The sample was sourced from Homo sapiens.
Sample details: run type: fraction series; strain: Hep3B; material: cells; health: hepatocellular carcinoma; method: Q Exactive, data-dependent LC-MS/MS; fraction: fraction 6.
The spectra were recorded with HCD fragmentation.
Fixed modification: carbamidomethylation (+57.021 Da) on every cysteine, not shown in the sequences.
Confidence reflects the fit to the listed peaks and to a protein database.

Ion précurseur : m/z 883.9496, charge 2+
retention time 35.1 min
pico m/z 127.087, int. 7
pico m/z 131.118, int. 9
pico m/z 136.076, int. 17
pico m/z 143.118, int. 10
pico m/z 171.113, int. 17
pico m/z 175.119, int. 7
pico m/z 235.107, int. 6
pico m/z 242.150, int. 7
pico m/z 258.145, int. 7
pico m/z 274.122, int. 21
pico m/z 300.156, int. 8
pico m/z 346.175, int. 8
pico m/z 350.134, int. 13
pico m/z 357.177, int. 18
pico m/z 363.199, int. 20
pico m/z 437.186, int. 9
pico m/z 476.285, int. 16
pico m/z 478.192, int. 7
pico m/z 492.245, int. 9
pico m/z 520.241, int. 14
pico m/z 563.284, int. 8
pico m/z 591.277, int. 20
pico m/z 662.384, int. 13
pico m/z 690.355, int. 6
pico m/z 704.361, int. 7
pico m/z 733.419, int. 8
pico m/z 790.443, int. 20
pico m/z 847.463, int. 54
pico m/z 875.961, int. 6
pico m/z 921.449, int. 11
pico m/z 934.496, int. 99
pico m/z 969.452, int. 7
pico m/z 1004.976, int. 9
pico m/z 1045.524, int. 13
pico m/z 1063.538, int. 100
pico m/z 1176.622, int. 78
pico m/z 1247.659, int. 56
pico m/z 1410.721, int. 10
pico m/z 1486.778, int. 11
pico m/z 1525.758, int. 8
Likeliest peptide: GLADYALESGGASVISTR, probability 99%
Elemental formula: C75H123N21O28
Precursor mass error: +0.0 ppm
Cleavages seen: 14 of 17
Species: Homo sapiens
Order not fixed by the main ion series: G1-L2, S13-V14, S16-T17
Assignments:
136.08 Imm-Y
143.12 a2
171.11 b2
175.12 y1
235.11 internal YA
242.15 b3
258.15 internal ASV
300.16 internal LAD
346.18 y3-NH3
350.13 internal ADY
357.18 b4
363.20 y3
476.29 y4
492.25 a5
520.24 b5
563.28 a6
591.28 b6
662.38 y6
704.36 b7
733.42 y7
790.44 y8
847.46 y9
934.50 y10
1045.52 y11-H2O
1063.54 y11
1176.62 y12
1247.66 y13
1410.72 y14
1525.76 y15